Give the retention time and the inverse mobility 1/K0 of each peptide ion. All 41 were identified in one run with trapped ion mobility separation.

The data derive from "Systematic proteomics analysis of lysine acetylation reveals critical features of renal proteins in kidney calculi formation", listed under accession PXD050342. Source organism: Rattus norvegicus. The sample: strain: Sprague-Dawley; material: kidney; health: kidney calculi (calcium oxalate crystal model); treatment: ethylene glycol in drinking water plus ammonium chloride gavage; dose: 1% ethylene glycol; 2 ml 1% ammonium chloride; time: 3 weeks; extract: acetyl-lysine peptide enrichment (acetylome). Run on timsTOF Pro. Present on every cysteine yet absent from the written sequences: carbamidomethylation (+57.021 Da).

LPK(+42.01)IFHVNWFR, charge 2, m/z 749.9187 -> 1/K0 1.058, RT 50.7 min
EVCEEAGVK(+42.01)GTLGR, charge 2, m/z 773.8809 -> 1/K0 1.033, RT 22.9 min
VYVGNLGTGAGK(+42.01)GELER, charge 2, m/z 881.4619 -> 1/K0 1.123, RT 31.2 min
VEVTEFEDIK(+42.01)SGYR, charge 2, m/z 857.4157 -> 1/K0 1.093, RT 41.3 min
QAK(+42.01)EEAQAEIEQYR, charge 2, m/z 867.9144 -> 1/K0 1.088, RT 25.1 min
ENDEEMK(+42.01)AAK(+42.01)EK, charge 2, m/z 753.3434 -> 1/K0 1.022, RT 13.9 min
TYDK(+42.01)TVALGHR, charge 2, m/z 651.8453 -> 1/K0 1.001, RT 17.6 min
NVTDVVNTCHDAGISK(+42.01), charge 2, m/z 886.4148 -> 1/K0 1.102, RT 27.2 min
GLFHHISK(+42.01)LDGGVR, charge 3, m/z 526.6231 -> 1/K0 0.803, RT 26.1 min
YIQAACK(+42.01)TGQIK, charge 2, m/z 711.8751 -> 1/K0 1.016, RT 18.3 min
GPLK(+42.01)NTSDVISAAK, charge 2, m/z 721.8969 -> 1/K0 1.028, RT 26.9 min
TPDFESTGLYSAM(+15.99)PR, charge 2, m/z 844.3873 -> 1/K0 1.079, RT 31.6 min
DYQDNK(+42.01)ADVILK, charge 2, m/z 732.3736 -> 1/K0 1.030, RT 33.7 min
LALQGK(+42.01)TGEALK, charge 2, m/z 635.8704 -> 1/K0 0.982, RT 26.6 min
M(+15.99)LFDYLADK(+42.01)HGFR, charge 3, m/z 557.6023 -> 1/K0 0.858, RT 44.3 min
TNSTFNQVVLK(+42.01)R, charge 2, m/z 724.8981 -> 1/K0 1.013, RT 30.3 min
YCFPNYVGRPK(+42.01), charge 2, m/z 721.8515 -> 1/K0 1.009, RT 33.6 min
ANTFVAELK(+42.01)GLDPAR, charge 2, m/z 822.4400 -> 1/K0 1.082, RT 51.2 min
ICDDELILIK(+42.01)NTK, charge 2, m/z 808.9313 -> 1/K0 1.077, RT 43.7 min
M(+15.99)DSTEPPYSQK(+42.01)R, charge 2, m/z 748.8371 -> 1/K0 1.020, RT 12.5 min
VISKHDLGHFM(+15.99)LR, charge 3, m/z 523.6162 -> 1/K0 0.863, RT 18.4 min
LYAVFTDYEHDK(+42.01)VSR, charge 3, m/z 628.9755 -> 1/K0 0.860, RT 36.1 min
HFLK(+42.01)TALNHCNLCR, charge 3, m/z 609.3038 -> 1/K0 0.896, RT 22.7 min
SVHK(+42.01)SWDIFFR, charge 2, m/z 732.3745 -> 1/K0 1.015, RT 46.5 min
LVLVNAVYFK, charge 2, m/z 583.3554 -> 1/K0 0.951, RT 46.6 min
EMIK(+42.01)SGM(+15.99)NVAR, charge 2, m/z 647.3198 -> 1/K0 0.969, RT 14.3 min
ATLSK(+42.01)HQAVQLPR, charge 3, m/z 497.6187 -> 1/K0 0.887, RT 21.3 min
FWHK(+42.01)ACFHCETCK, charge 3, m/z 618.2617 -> 1/K0 0.847, RT 18.7 min
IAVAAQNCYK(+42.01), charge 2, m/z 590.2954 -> 1/K0 0.916, RT 23.6 min
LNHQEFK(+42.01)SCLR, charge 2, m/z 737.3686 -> 1/K0 1.025, RT 17.9 min
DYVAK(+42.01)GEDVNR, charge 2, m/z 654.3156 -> 1/K0 0.955, RT 16.1 min
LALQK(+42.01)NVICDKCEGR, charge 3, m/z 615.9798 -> 1/K0 0.882, RT 25.2 min
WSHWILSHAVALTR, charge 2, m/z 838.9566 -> 1/K0 1.170, RT 37.6 min
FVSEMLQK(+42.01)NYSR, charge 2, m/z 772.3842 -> 1/K0 1.032, RT 33.0 min
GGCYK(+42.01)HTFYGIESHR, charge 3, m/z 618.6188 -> 1/K0 0.870, RT 20.2 min
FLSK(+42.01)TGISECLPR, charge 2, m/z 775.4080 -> 1/K0 1.047, RT 38.3 min
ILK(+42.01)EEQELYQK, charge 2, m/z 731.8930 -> 1/K0 1.031, RT 24.6 min
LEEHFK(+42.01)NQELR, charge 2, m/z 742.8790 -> 1/K0 1.027, RT 18.1 min
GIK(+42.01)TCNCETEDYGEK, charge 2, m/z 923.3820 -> 1/K0 1.107, RT 14.3 min
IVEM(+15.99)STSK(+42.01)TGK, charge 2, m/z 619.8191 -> 1/K0 0.923, RT 8.2 min
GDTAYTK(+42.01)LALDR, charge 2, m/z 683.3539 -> 1/K0 0.991, RT 31.9 min